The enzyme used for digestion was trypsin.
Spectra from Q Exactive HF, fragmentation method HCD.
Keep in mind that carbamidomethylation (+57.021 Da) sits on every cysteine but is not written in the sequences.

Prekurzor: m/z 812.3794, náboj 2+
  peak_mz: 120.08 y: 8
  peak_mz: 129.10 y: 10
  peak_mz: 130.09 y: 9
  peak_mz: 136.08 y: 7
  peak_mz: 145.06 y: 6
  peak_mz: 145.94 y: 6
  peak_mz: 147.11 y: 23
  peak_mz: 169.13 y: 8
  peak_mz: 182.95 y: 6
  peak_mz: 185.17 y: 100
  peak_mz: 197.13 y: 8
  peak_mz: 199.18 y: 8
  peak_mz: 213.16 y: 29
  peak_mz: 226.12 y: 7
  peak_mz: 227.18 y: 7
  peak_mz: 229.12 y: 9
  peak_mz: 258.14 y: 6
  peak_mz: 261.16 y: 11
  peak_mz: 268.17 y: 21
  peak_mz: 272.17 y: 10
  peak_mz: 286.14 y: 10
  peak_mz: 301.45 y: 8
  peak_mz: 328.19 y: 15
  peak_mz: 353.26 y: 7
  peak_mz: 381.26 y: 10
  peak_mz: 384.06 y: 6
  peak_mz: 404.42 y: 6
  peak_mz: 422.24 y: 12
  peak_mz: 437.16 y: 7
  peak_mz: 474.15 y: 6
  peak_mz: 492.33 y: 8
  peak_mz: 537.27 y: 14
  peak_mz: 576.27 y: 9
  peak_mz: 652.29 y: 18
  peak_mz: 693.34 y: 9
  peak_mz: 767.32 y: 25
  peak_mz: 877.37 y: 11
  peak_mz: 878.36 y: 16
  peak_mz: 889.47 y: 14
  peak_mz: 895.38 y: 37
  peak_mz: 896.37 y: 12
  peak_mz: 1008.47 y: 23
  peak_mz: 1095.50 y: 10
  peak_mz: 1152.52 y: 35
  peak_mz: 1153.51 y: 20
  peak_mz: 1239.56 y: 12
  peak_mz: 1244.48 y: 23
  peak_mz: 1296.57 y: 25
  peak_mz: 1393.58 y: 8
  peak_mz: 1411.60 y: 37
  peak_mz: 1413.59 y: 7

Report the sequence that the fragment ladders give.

A precursor at m/z 812.3794 with charge 2+ means a neutral mass of 1622.744 Da.

y ladder from the C-terminus, baseline water + proton = 19.018:
y1 147.11: +128.09 = K
y3 422.24: +275.13 = tentatively F + Q, or K + M(+15.99), order unknown
y4 537.27: +115.03 = D
y5 652.29: +115.02 = D
y6 767.32: +115.03 = D
y7 895.38: +128.06 = Q
y8 1008.47: +113.09 = L/I
y9 1095.50: +87.03 = S
y10 1152.52: +57.02 = G
y11 1239.56: +87.04 = S
y12 1296.57: +57.01 = G
y13 1411.60: +115.03 = D
Step from the final y ion to the whole peptide (MH+): 212.15 = tentatively L/I + V, order unknown

b ions, from the N-terminus, starting at a proton (1.007):
b2 213.16: +212.15 = tentatively L/I + V, order unknown
b3 328.19: +115.03 = D

Together the steps give {212.15}DGSGSLQDDD{275.13}K, with each open stretch written as its mass. Any L could be I.

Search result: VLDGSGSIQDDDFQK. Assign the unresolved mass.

The gap of 212.15 is VL, calculated 212.152.
The gap of 275.13 is FQ, calculated 275.127.
Peptide mass: 1622.742 Da (calculated).

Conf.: very strong
Fragment assignments:
| m/z | ion |
|---|---|
| 120.08 | immonium F |
| 129.10 | y1-H2O |
| 130.09 | y1-NH3 |
| 145.06 | int GS |
| 147.11 | y1 |
| 185.17 | a2 |
| 213.16 | b2 |
| 229.12 | int LD |
| 258.14 | y2-NH3 |
| 328.19 | b3 |
| 422.24 | y3 |
| 474.15 | int QDDD |
| 537.27 | y4 |
| 652.29 | y5 |
| 767.32 | y6 |
| 877.37 | y7-H2O |
| 878.36 | y7-NH3 |
| 895.38 | y7 |
| 1008.47 | y8 |
| 1095.50 | y9 |
| 1152.52 | y10 |
| 1239.56 | y11 |
| 1296.57 | y12 |
| 1393.58 | y13-H2O |
| 1411.60 | y13 |